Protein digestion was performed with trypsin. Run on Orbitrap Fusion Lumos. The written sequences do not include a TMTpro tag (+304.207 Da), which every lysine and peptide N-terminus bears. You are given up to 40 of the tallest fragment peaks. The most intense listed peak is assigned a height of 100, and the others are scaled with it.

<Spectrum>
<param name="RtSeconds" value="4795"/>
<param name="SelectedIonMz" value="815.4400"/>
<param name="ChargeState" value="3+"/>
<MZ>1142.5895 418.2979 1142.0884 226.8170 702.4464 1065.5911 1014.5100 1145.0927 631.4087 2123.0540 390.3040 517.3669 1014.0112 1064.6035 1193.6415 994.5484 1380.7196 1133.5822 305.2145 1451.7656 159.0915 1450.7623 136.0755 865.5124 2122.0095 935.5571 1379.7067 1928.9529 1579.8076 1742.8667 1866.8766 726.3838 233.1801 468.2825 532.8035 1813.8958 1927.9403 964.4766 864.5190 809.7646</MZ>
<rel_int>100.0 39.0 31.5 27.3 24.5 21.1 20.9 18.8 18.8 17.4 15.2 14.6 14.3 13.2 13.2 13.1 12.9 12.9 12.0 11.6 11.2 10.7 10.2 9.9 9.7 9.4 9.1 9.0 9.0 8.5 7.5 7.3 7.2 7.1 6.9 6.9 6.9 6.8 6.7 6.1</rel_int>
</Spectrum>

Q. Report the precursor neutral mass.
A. A neutral mass of 2443.298 Da follows from (m/z − 1.00728) × 3.

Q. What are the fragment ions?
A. 136.0755: immonium Y | 159.0915: immonium W | 305.2145: intact tag | 390.3040: a1 | 418.2979: b1 | 468.2825: y5²⁺ | 517.3669: b2 | 532.8035: y6²⁺ | 631.4087: b3 | 702.4464: b4 | 809.7646: p-NH3³⁺ | 864.5190: y4 | 865.5124: b5 | 935.5571: y5 | 964.4766: y13²⁺ | 994.5484: b6 | 1014.0112: y14²⁺ | 1014.5100: y14²⁺+i | 1064.6035: y6 | 1065.5911: b7 | 1193.6415: y7 | 1379.7067: y8 | 1380.7196: b9 | 1450.7623: y9 | 1451.7656: y9+i | 1579.8076: y10 | 1742.8667: y11 | 1813.8958: y12 | 1927.9403: y13 | 1928.9529: y13+i

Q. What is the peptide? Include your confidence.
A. IVNAYEAWEEAEQKR
Posterior probability: 0.99
Close rivals: -